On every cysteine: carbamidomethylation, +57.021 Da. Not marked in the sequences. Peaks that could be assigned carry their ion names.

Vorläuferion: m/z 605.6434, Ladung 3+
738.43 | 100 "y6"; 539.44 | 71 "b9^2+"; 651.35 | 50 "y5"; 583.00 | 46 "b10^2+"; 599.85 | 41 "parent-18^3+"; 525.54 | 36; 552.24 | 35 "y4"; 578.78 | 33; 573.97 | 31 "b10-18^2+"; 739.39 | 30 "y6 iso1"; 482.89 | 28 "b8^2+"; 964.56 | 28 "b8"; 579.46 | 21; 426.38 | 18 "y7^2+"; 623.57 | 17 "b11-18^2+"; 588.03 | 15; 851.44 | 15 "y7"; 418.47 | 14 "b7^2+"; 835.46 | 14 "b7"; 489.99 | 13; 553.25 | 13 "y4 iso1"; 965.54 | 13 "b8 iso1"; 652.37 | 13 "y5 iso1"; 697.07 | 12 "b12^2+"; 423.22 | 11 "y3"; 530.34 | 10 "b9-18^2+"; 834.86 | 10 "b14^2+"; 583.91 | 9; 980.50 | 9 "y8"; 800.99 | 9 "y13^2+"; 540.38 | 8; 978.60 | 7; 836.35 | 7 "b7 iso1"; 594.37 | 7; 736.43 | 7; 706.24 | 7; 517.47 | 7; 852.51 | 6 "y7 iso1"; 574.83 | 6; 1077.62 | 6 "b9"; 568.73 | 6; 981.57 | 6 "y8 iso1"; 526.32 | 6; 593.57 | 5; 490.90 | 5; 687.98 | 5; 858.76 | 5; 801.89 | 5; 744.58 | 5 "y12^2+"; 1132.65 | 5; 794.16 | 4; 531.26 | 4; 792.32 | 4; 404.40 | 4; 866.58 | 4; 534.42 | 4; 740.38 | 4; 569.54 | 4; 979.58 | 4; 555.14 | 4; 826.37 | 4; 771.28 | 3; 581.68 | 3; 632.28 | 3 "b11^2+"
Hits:
1. VDIHQLEELSVEFEK, very strong
PTMs: none
Monoisotopic mass: 1813.9098 Da
Mass error: -0.8 ppm
Matched intensity: 71%
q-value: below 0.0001
Protein match: DNA polymerase I (polA, A0ABT5UP84)
Location: 503-517
Measured neutral mass: 1813.908 Da
Stretches of unproven order: V1-D2, H4-E7, F13-E14

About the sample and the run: Organism(s): Eubacterium limosum. Recorded for this sample: strain: ATCC 8486; material: cells; medium: defined medium with 50 mM proline betaine; treatment: growth substrate proline betaine. enzyme=trypsin. The experiment used Orbitrap Fusion as its mass spectrometer. Low-resolution MS/MS; allow 0.5 m/z on fragment masses.